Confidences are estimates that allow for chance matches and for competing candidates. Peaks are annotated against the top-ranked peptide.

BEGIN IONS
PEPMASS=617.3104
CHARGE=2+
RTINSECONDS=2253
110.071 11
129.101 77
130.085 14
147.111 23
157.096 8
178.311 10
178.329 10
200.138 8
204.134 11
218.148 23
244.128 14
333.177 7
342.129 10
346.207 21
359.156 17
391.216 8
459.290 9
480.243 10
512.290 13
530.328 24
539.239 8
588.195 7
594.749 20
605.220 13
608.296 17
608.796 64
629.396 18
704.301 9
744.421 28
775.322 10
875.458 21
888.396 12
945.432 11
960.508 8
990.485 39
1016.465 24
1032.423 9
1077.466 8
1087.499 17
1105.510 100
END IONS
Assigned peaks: 147.11 [y1], 218.15 [y2], 346.21 [y4], 459.29 [y5], 530.33 [y6], 629.40 [y7], 744.42 [y8], 875.46 [y9], 990.49 [y10], 1105.51 [y11], 244.13 [b2], 359.16 [b3], 605.22 [b5], 775.32 [b7], 888.40 [b8], 945.43 [b9], 1016.47 [b10], 1087.50 [b11], 129.10 [y1-H2O], 130.09 [y1-NH3], 200.14 [y2-H2O], 342.13 [b3-NH3], 588.20 [b5-NH3], 608.30 [p-H2O++], 608.80 [p-NH3++]
Suggested sequence: KDDMDVALGAAK, probability 99%
Formula: C51H88N14O19S; Explained intensity: 81%; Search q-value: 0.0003

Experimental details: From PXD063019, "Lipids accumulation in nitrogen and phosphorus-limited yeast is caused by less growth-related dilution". Species listed for the study: Yarrowia lipolytica and Rhodotorula toruloides. The sample: strain: IFO0880; material: cells; method: label-free data-dependent acquisition, Orbitrap Fusion Lumos. The digest was prepared with trypsin. Fragmentation was carried out by HCD.